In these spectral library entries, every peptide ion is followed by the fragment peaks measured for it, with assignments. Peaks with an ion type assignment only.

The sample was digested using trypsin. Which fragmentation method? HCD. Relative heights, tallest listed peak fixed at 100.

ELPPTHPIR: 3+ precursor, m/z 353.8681
110.07 46 imm H
158.09 11 y1-17
175.12 100 y1
193.13 28 y3^2
215.14 71 a2
261.66 40 y4^2
273.16 41 y7^3
360.71 97 y6^2
385.25 71 y3
409.24 80 y7^2
522.31 33 y4
623.36 29 y5
720.41 55 y6
Confidence: firm

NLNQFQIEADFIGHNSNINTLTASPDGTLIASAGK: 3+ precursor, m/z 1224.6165
200.14 54 a2
204.14 11 y2
228.13 57 b2
243.11 24 int(NQ)
276.14 12 int(QF)
342.18 21 b3
362.20 23 y4
390.17 12 int(NQF)
433.24 49 y5
453.21 19 b4-17
470.23 41 b4
546.32 17 y6
600.27 16 b5-17
617.31 24 b5
745.36 18 b6
817.48 33 y9
841.41 16 b7-17
858.45 15 b7
1029.56 100 y11
1116.59 80 y12
1187.63 60 y13
1288.67 68 y14
1401.75 13 y15
1402.75 15 y15 iso1
1407.69 13 y28^2
1455.71 12 y29-17^2
1464.24 19 y29^2
1502.80 15 y16
1519.77 17 y30-17^2
1616.83 22 y17
Confidence: firm

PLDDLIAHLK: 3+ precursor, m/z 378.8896
110.07 20 imm H
129.10 8 y1-18
147.11 10 y1
183.15 37 a2
209.10 58 int(AH)
211.14 20 b2
223.15 10 int(HL-28)
251.15 22 int(HL)
260.20 23 y2
322.19 57 int(IAH)
326.17 23 b3
344.15 19 int(LDD)
397.26 20 y3
441.20 100 b4
468.29 57 y4
526.29 22 a5
554.28 20 b5
581.38 25 y5
924.51 8 y8
Confidence: firm

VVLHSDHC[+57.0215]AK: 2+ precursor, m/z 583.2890
110.07 57 imm H
129.10 34 y1-18
147.11 31 y1
171.15 84 a2
199.14 83 b2
218.15 24 y2
251.15 27 int(LH)
378.18 24 y3
418.68 31 y7-18^2
427.68 100 y7^2
475.22 25 y8-18^2
484.22 74 y8^2
515.24 45 y4
533.76 22 y9^2
630.27 15 y5
717.30 95 y6
788.41 16 b7
836.35 16 y7-18
854.36 77 y7
967.44 58 y8
Confidence: good